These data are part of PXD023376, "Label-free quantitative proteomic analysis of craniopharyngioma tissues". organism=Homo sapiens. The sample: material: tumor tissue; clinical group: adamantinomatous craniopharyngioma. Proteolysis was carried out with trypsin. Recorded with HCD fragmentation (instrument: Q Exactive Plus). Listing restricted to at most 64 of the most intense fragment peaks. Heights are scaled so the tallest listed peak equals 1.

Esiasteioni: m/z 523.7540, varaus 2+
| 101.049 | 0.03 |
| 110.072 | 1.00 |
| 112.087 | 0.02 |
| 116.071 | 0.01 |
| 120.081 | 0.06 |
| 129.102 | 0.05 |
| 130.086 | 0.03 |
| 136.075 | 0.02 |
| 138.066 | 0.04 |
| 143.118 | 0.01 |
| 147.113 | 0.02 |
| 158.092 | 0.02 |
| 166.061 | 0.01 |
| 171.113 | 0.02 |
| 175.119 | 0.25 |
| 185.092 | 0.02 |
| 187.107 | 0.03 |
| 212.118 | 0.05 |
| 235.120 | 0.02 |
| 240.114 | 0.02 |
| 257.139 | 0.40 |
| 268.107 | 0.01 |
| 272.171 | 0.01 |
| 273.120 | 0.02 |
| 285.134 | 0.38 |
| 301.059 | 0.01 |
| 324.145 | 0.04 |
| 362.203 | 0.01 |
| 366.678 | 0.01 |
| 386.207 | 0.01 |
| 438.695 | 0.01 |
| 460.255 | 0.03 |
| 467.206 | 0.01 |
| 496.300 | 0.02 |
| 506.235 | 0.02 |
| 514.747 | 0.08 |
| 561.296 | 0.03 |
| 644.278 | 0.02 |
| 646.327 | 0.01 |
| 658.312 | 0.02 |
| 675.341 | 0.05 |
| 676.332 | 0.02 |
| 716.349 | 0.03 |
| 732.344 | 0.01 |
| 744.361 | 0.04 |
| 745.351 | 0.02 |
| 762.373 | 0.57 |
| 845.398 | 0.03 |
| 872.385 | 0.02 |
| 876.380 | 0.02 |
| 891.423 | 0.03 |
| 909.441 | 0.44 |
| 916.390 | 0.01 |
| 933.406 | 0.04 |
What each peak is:
y1 +R	175.119
y4 +GLD	460.255
y5 +T	561.296
y6 +N	675.341
y7 +S	762.373
y8 +F	909.441
b2 +HF	285.134
b6	644.278
b8 +LD	872.385
y1-NH3	158.092
y2-NH3	273.120
y3-NH3	386.207
y6-NH3	658.312
y7-H2O	744.361
y7-NH3	745.351
y8-H2O	891.423
a2	257.139
precursor-H2O²⁺	514.747
internal GL-CO	143.118
internal GL	171.113
immonium H	110.072
immonium R-NH3	112.087
immonium F	120.081
Shortlist:
- HFSNTGLDR 99%
Mods: none
Chemical formula: C44H67N15O15
Calculated monoisotopic mass: 1045.4941 Da
Precursor error: -0.6 ppm
Protein's organism: Homo sapiens
Neutral mass: 1045.493 Da